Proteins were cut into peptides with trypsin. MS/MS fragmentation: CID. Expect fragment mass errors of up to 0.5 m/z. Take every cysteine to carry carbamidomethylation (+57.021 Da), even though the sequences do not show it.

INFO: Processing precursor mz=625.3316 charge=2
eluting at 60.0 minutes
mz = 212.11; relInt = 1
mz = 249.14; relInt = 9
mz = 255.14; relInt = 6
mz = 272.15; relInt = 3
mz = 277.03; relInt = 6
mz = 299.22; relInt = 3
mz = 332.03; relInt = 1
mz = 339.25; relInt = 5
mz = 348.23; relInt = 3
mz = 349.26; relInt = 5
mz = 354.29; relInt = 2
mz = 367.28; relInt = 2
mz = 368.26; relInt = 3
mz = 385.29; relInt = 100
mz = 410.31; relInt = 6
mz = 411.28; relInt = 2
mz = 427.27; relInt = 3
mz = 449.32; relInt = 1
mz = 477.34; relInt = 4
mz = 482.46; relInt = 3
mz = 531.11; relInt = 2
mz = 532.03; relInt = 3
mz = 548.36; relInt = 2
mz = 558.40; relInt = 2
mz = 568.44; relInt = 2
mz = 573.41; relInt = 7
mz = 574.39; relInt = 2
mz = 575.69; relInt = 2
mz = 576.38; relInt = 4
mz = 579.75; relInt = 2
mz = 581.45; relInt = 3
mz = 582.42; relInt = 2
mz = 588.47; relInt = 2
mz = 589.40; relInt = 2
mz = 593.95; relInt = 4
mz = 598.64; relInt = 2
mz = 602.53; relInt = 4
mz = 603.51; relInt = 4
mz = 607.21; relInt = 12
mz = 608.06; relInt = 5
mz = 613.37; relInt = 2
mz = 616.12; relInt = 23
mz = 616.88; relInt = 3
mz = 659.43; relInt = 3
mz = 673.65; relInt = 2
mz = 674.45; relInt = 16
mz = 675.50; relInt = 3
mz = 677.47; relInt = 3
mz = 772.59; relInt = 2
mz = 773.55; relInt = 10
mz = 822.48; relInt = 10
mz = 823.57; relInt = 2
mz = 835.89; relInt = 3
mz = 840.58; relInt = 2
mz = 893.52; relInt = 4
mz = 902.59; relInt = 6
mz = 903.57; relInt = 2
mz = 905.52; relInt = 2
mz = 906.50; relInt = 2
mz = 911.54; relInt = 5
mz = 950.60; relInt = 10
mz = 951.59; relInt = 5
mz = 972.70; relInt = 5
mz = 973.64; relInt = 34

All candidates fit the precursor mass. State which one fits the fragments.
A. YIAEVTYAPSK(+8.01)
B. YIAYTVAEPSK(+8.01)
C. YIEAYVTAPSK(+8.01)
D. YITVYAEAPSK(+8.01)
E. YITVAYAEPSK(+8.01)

Which one? A, YIAEVTYAPSK(+8.01).

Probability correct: 0.99
Annotated peaks: 249.14 -> a2 | 339.25 -> y3 | 348.23 -> b3 | 410.31 -> y4 | 411.28 -> y4 isotope | 477.34 -> b4 | 548.36 -> a5 | 558.40 -> b5-H2O | 573.41 -> y5 | 574.39 -> y5 isotope | 576.38 -> b5 | 616.12 -> precursor-H2O(2+) | 659.43 -> b6-H2O | 674.45 -> y6 | 675.50 -> y6 isotope | 677.47 -> b6 | 773.55 -> y7 | 822.48 -> b7-H2O | 823.57 -> b7-H2O isotope | 840.58 -> b7 | 893.52 -> b8-H2O | 902.59 -> y8 | 903.57 -> y8 isotope | 911.54 -> b8 | 973.64 -> y9